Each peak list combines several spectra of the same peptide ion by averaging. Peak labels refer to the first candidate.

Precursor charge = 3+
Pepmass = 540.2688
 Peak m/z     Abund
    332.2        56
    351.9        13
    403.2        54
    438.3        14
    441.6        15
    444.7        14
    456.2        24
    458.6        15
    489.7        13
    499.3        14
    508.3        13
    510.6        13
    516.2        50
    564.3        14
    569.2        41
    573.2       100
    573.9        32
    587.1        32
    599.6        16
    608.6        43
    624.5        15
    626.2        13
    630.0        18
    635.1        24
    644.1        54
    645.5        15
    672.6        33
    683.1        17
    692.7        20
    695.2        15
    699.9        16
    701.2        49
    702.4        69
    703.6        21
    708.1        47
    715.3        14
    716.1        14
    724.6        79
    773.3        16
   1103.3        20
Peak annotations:
332.2 y4
403.2 y5 +A
516.2 y6 +L
645.5 y7 +E
702.4 y8 +G
351.9 y8²⁺
773.3 y9 +A
444.7 y10²⁺ +D
573.2 y13²⁺ +LGS
630.0 y14²⁺ +L
587.1 b6
1103.3 b12
608.6 b13²⁺ +L
672.6 b15²⁺ +AG
708.1 b16²⁺ +A
564.3 y13-H2O²⁺
456.2 b5-H2O
569.2 b6-H2O
626.2 b7-H2O
644.1 b7 or b14²⁺
703.6 y8 isotope
Peptide: EGSSLLGSDAGELAGAGK (confidence 99%)
Modifications: none
Formula: C66H111N19O28
Calculated monoisotopic mass: 1617.7846 Da
Intensity explained: 65%
Backbone bonds with an ion: 12 of 17
From protein: 4-hydroxy-tetrahydrodipicolinate reductase (dapB, P04036)
Location: 40-57

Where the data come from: Sample: Escherichia coli. Precursors were fragmented using CID. Fragment masses are of low resolution, good to about 0.5 m/z.